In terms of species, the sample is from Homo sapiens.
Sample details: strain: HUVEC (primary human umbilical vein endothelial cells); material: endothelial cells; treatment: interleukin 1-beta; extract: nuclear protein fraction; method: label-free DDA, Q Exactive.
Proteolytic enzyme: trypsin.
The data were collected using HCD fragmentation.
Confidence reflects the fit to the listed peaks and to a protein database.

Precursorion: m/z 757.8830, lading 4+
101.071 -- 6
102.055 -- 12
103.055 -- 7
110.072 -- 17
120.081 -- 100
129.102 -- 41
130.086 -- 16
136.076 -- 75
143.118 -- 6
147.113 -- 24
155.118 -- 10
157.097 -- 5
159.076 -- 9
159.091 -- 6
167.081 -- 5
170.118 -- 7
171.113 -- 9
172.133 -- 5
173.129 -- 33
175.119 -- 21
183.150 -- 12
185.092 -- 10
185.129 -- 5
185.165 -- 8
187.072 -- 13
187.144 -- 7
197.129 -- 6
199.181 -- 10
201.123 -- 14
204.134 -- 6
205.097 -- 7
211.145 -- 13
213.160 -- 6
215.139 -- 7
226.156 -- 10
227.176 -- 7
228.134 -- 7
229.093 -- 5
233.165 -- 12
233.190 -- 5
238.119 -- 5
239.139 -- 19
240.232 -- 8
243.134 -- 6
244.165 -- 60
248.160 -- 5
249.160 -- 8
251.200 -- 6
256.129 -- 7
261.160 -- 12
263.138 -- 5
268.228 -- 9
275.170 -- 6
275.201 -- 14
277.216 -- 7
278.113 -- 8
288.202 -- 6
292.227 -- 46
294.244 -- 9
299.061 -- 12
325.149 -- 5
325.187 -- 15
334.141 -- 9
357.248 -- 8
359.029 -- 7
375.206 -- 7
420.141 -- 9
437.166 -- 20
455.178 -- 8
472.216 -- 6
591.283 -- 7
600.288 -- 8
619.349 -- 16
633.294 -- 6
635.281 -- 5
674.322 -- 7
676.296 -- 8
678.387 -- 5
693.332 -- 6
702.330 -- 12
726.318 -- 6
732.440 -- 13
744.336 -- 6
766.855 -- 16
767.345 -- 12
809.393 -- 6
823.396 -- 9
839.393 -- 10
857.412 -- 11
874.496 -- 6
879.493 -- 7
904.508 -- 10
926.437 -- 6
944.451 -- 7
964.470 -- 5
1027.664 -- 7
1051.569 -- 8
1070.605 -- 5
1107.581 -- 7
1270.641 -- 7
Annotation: 147.113 is y1 +K, 244.165 is y2 +P, 357.248 is y3 +I, 619.349 is y5 +FD, 732.440 is y6 +L, 879.493 is y7 +F, 1107.581 is y9 +NN, 1270.641 is y10 +Y, 744.336 is b6, 857.412 is b7 +I, 944.451 is b8 +S, 600.288 is b11²⁺ +PSA, 702.330 is b13²⁺ +FG, 766.855 is b14²⁺ +E, 823.396 is b15²⁺ +I, 129.102 is y1-H2O, 130.086 is y1-NH3, 226.156 is y2-H2O, 726.318 is b6-H2O, 839.393 is b7-H2O, 926.437 is b8-H2O, 591.283 is b11-H2O²⁺, 693.332 is b13-H2O²⁺, 102.055 is a1, 238.119 is internal PSA-H2O, 256.129 is internal PSA, 334.141 is internal FGE, 110.072 is imm. H, 120.081 is imm. F, 136.076 is imm. Y
Candidates: {"ESKDHFISPSAFGEILYNNFLFDIPK": 0.99}
PTMs: none
Formula: C143H206N32O41
Theoretical neutral mass: 3027.5018 Da
Precursor error: +0.4 ppm
Matched intensity: 45%
Bond coverage: 15 of 25
Protein: Activating signal cointegrator 1 complex subunit 2 (ASCC2, Q9H1I8)
Residues: 135-160
Observed mass: 3027.503 Da
Order not shown by the fragments: E1-F6, P9-A11, F12-G13, F22-D23